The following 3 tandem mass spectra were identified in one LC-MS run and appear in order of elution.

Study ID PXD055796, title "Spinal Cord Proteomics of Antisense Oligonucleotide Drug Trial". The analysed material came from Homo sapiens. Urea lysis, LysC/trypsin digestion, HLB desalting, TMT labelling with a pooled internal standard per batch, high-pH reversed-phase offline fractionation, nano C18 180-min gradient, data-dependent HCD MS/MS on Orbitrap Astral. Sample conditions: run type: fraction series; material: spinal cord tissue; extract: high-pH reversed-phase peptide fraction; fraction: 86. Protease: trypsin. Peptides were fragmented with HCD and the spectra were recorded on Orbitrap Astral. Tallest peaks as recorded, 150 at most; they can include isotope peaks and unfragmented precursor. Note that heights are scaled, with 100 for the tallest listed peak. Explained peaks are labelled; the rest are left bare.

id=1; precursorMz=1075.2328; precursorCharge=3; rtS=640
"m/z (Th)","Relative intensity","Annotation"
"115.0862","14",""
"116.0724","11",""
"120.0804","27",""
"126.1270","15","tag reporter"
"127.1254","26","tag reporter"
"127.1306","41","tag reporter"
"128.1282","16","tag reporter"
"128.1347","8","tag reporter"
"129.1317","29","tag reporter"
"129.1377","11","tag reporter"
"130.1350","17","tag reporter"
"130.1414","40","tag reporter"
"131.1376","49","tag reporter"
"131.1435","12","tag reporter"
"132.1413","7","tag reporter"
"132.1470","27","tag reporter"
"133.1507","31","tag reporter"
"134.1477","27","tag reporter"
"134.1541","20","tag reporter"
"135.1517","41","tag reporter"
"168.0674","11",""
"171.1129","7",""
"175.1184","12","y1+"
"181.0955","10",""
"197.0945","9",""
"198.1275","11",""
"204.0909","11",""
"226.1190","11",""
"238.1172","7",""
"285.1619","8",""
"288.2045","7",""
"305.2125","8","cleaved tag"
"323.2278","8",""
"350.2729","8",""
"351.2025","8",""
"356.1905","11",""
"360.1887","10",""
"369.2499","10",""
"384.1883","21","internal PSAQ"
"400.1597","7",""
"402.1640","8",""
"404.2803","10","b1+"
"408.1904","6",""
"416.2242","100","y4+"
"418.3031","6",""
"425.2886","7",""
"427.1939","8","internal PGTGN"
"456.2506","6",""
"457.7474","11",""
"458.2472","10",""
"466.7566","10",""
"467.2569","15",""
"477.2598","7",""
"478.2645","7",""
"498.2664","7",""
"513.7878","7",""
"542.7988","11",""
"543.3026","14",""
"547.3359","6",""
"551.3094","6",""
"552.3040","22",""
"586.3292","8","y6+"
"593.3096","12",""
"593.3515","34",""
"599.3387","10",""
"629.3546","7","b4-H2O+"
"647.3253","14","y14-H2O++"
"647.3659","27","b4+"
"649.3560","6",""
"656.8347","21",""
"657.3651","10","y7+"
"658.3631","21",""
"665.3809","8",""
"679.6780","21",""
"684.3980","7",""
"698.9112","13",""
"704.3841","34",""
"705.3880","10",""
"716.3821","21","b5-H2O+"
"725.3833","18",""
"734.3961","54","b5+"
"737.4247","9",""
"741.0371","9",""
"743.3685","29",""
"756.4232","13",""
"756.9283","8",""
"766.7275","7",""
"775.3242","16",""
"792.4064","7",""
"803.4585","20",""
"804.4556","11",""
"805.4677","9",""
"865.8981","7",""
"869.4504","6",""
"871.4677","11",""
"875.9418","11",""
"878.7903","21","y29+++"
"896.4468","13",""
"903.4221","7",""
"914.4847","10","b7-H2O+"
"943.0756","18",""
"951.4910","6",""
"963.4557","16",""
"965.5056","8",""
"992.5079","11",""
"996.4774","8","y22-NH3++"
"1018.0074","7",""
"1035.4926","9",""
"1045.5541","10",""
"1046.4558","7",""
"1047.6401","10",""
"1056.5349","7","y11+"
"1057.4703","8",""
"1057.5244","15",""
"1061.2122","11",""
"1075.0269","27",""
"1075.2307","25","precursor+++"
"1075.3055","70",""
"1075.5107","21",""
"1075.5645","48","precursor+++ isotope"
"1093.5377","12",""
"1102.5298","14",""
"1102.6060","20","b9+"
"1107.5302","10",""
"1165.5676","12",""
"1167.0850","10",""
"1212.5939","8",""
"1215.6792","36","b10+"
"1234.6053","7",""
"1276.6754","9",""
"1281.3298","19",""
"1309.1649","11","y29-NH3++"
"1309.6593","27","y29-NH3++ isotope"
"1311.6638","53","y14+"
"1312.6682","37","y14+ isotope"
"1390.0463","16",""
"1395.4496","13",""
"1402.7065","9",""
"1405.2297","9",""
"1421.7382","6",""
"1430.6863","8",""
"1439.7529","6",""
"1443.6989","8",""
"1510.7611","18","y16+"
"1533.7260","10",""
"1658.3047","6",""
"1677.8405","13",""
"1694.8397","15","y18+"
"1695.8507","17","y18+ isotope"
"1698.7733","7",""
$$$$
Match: [+304.2071]-VEGGSPTLGLLGGSPSAQPGTGNVEAGIPSGR
P(correct): 0.90
Not ruled out: none
Cleavages seen: 14 of 31 | Order taken from the database: E2-G3, P6-G9, L11-S14, P15-S16, A17-Q18, P19-T21, G22-E25, G27-I28, P29-G31

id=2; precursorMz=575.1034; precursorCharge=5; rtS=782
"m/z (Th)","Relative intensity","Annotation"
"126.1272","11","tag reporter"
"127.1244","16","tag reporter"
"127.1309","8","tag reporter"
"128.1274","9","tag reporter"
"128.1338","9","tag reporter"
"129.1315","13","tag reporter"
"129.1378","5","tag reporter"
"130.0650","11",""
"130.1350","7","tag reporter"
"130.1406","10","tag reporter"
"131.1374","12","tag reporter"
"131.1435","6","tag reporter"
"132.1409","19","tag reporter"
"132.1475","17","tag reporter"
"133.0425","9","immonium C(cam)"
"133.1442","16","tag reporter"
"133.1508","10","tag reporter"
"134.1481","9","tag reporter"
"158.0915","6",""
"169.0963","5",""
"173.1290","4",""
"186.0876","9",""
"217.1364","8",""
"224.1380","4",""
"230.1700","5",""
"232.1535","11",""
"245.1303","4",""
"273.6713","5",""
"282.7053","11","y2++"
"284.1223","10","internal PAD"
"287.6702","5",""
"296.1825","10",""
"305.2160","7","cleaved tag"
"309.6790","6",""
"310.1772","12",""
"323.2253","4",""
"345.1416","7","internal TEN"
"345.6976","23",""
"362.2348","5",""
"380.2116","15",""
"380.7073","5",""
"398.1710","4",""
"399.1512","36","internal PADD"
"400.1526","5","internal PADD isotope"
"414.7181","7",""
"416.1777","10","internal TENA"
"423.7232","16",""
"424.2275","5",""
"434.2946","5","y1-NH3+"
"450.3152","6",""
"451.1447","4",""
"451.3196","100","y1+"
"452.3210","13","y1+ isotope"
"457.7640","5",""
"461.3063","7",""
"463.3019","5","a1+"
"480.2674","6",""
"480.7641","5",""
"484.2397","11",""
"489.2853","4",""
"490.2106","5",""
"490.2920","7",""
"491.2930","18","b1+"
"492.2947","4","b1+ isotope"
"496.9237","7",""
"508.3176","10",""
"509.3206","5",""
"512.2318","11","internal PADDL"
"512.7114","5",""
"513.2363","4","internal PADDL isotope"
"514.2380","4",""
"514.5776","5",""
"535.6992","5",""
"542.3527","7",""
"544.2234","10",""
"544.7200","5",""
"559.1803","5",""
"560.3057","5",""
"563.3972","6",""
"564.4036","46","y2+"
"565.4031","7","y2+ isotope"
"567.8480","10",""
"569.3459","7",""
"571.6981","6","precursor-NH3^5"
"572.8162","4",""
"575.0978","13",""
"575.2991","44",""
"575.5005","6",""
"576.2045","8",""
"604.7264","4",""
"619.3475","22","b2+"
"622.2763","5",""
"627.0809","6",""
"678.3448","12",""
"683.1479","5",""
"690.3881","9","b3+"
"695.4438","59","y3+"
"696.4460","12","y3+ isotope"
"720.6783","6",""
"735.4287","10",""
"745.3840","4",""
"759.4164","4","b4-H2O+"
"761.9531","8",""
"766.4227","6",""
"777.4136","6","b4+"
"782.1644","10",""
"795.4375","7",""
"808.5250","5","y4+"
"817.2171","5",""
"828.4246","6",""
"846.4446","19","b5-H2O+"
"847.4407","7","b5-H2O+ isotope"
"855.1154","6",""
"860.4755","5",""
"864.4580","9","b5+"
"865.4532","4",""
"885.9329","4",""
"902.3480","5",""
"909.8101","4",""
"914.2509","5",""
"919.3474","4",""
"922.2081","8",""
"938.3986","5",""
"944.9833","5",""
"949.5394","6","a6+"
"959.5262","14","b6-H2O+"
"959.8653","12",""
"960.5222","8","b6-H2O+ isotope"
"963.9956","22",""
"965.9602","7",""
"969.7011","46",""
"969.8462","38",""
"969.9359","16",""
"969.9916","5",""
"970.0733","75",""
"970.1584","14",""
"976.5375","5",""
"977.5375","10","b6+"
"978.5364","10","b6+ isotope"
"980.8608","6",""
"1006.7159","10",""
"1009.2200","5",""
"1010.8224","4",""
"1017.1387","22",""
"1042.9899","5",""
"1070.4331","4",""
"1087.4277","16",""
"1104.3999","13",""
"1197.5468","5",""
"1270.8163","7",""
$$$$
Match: [+304.2071]-WQASSLPADDLC[+57.0215]TENAIMLK[+304.2071]
P(correct): 0.99
Not ruled out: none
Cleavages seen: 10 of 19 | Order taken from the database: P7-A16

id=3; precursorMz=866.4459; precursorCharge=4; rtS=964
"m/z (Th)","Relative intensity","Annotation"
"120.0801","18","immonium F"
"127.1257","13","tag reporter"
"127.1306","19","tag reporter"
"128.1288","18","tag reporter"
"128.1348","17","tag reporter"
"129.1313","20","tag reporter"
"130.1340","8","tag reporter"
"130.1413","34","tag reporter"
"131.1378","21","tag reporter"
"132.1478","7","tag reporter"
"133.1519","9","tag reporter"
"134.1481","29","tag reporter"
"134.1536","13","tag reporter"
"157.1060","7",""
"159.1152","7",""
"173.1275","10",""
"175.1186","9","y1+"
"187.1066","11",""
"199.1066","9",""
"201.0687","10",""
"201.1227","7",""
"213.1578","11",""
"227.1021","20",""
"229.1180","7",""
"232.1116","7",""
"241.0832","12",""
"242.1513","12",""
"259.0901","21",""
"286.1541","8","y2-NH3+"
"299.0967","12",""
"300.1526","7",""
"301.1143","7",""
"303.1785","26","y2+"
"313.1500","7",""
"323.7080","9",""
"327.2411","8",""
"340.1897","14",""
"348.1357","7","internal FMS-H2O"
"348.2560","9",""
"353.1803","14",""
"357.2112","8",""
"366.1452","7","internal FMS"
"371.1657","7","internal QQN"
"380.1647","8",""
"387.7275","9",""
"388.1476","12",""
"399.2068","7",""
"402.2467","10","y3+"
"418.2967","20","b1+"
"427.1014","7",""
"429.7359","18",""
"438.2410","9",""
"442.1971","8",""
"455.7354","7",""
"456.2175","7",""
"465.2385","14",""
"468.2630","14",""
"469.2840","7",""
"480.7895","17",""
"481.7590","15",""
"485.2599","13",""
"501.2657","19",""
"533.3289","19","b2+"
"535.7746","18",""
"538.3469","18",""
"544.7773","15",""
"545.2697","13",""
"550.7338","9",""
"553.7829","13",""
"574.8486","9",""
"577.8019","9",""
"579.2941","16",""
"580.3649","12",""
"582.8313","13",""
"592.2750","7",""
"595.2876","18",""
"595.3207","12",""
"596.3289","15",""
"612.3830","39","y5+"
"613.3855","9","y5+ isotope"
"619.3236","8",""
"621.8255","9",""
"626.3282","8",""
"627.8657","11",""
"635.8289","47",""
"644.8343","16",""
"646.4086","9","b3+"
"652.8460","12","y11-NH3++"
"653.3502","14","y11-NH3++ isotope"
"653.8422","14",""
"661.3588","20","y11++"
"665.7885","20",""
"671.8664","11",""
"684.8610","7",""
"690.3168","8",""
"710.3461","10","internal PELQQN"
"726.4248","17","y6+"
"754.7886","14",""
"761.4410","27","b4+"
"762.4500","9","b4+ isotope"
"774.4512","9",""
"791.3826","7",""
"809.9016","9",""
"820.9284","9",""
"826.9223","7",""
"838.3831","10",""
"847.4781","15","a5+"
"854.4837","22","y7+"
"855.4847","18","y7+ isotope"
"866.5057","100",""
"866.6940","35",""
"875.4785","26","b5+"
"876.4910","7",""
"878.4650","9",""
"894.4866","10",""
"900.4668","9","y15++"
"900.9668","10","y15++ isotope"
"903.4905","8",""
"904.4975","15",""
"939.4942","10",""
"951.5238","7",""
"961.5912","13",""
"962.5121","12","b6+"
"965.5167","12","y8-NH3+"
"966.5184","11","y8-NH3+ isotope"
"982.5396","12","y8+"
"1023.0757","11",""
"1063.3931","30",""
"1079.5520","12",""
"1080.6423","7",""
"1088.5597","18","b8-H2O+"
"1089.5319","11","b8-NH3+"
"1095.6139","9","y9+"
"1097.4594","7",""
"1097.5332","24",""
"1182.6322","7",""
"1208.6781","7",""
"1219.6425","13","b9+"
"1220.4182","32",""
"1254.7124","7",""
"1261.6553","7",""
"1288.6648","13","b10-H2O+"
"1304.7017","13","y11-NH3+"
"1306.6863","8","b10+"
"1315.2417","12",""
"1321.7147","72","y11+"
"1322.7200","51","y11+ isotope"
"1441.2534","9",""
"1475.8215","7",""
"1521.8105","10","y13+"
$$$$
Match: [+304.2071]-LDLDNSGSLSVEEFMSLPELQQNPLVQR
P(correct): 0.99
Not ruled out: none
Cleavages seen: 19 of 27 | Order taken from the database: G7-L9, V11-E13, F14-M15, S16-L17, P18-E19, P24-L25